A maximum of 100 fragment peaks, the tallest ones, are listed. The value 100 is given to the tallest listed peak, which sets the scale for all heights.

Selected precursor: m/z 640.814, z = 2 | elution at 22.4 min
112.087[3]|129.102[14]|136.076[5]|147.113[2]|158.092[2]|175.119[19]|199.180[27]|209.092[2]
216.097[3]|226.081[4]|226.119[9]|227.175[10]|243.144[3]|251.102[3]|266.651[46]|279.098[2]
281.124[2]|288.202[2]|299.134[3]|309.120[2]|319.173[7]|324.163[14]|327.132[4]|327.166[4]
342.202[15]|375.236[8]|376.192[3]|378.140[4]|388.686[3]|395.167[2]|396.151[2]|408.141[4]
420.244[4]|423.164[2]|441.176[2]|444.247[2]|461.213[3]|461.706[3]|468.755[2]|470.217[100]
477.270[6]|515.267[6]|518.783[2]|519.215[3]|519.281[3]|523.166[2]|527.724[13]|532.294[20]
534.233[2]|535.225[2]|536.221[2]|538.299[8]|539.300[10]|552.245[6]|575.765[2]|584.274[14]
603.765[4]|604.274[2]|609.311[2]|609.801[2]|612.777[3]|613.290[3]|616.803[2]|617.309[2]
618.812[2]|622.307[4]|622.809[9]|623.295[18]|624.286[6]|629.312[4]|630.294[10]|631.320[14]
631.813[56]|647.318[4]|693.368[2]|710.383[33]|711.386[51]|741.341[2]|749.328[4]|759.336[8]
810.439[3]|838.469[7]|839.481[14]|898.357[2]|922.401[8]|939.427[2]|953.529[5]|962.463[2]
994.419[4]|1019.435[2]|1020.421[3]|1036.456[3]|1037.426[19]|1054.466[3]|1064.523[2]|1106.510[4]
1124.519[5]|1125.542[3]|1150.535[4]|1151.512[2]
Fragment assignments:
470.217 → y8^2
631.813 → precursor-18^2
266.651 → y5^2
199.180 → a2
532.294 → y5
175.119 → y1
1037.426 → y9-17
342.202 → b3
324.163 → y6^2
584.274 → y10^2
630.294 → y6-17
227.175 → b2
922.401 → y8-17
759.336 → y7-17
319.173 → y3
515.267 → y5-17
136.076 → Imm-Y
647.318 → y6
629.312 → y6-18
749.328 → b6
408.141 → int DYE
1106.510 → b10
251.102 → int DY-28
461.706 → y8-17^2
519.215 → y9-17^2
461.213 → y8-18^2
388.686 → y7^2
112.087 → Imm-R-17
523.166 → int DYED
279.098 → int DY
158.092 → y1-17
939.427 → y8
962.463 → b8
Peptide: LLDYEDGRGSR
Chance of being right: 99%
Modifications: none
Chemical formula: C53H85N17O20
Share of listed intensity explained: 54%
Cleavages seen: 8 of 10
Observed mass: 1279.613 Da

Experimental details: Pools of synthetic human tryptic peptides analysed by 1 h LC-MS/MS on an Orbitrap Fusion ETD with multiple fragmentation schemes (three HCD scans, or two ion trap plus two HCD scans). How were the ions fragmented? By HCD. No biological sample was used; the peptides were synthesised.